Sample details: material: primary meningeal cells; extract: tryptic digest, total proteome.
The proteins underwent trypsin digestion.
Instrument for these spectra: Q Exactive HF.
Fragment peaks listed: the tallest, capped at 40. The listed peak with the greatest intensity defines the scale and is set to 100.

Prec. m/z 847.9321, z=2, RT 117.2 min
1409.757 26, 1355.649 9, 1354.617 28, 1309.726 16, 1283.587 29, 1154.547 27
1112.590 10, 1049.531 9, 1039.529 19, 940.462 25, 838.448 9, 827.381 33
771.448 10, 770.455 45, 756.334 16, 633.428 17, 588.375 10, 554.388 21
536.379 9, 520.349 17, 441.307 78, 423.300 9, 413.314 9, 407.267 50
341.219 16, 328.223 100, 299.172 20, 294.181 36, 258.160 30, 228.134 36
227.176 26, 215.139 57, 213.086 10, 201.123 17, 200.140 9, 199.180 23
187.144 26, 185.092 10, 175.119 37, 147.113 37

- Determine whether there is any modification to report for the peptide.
  None to report.

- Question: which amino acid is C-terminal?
  Arginine, symbol R.

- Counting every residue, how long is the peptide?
  14 residues in total.

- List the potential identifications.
  INLAEDVLAWEHER [very high]

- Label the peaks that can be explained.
  175.119 [y(1)]; 200.140 [a(2)]; 228.134 [b(2)]; 299.172 [internal-NLA]; 341.219 [b(3)]; 756.334 [y(5)]; 827.381 [y(6)]; 940.462 [y(7)]; 1039.529 [y(8)]; 1154.547 [y(9)]; 1283.587 [y(10)]; 1354.617 [y(11)]

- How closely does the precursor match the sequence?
  From the calculated m/z, 847.9285, an error of +4.3 ppm follows.

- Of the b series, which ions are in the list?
  b2 and b3.